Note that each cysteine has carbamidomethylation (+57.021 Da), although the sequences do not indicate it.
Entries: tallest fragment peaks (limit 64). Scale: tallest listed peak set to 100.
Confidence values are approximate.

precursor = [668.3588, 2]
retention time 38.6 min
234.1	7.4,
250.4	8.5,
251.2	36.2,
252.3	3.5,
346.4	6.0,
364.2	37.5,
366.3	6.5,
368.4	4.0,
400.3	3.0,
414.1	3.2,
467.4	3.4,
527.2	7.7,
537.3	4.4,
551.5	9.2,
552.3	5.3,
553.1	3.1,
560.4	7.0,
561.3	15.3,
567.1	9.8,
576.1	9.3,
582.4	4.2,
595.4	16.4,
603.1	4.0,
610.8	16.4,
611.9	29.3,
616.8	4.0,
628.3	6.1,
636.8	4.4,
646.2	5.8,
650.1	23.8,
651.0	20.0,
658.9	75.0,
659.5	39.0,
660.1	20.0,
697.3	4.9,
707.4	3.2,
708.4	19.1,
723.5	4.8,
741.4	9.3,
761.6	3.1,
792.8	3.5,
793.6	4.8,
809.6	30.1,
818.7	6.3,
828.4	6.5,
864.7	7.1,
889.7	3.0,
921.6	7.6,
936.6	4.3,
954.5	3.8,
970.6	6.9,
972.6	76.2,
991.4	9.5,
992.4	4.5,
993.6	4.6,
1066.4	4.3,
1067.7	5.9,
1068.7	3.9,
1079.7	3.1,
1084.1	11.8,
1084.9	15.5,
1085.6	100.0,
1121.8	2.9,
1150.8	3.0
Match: IHLYTLNDNAR(+6) (confident)
Modifications: a heavy SILAC label on R11; Molecular formula: C52[13C]6H92N18O18; Theoretical neutral mass: 1334.7038 Da; Share of listed intensity explained: 52%; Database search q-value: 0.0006; Protein's organism: Mus musculus; Measured neutral mass: 1334.703 Da; Order taken from the database: N7-D8, N9-R11
Annotated peaks: y3 at 366.3, y5 at 595.4, y6 at 708.4, y7 at 809.6, y8 at 972.6, y9 at 1085.6, y10^2 at 611.9, b2 at 251.2, b3 at 364.2, b4 at 527.2, b5 at 628.3, b6 at 741.4, b8 at 970.6, y8-18 at 954.5, b6-18 at 723.5, b9-18 at 1066.4, prec-18^2 at 659.5

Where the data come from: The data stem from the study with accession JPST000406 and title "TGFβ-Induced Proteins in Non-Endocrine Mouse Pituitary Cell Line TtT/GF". The sample was taken from Mus musculus. The sample: strain: TtT/GF; material: cultured cells; silac mix: vehicle (light) and SB431542 TGFβ receptor I inhibitor (heavy); fraction: fraction 24. The digestion used trypsin. MS/MS acquired on LTQ Orbitrap. Fragment tolerance: 0.5 m/z.